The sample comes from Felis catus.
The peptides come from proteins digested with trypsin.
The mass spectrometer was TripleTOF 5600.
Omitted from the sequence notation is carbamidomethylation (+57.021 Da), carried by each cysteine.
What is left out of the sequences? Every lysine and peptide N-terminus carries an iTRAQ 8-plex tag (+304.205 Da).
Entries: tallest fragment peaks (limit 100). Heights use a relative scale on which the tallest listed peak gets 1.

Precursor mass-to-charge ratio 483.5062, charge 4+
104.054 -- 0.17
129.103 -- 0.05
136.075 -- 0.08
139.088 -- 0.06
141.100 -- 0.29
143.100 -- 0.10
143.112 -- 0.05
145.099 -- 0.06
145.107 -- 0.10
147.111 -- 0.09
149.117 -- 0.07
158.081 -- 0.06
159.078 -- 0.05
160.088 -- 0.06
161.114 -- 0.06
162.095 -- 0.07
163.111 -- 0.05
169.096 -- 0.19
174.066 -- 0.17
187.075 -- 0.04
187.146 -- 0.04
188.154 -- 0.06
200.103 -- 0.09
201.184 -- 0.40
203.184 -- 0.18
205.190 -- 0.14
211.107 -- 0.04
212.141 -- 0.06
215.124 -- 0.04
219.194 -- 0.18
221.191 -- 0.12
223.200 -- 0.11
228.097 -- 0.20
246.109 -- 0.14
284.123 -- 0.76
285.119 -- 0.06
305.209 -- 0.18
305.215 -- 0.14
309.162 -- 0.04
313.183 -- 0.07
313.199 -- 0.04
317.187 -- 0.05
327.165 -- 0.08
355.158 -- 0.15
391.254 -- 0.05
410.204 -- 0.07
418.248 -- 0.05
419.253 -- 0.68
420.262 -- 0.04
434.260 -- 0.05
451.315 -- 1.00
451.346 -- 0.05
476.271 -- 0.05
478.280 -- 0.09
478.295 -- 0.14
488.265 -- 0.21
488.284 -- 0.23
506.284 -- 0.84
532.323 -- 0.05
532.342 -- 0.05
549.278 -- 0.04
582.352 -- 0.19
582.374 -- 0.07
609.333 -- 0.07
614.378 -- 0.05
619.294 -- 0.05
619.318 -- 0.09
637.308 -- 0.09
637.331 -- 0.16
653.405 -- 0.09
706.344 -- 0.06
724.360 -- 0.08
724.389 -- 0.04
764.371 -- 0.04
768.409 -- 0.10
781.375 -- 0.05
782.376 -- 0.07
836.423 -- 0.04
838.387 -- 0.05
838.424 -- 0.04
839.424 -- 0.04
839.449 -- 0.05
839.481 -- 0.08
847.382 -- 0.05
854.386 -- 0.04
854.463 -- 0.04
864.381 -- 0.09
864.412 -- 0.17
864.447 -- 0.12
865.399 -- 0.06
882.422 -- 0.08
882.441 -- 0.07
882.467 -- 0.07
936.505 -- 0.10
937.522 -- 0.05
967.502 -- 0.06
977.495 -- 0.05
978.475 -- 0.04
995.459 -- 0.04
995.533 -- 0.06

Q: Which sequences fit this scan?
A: NSMSGTLPADAMK
Match probability: 99%

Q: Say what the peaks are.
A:
imm(M): 104.054
int(SGT-H2O): 228.097
int(SGT): 246.109
int(PAD): 284.123
cleaved tag: 305.209
int(PADA): 355.158
a1: 391.254
b1: 419.253
y1: 451.315
a2: 478.295
b2-H2O: 488.284
b2: 506.284
y2: 582.352
a3: 609.333
b3-H2O: 619.318
b3: 637.331
y3: 653.405
b4-H2O: 706.344
b4: 724.360
y4: 768.409
b5: 781.375
y5: 839.449
b6-H2O: 864.412
b6-NH3: 865.399
b6: 882.422
y6: 936.505
b7-H2O: 977.495
b7-NH3: 978.475

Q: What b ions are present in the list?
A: b1, b2, b3, b4, b5 and b6.

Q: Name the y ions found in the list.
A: y1, y2, y3, y4, y5 and y6.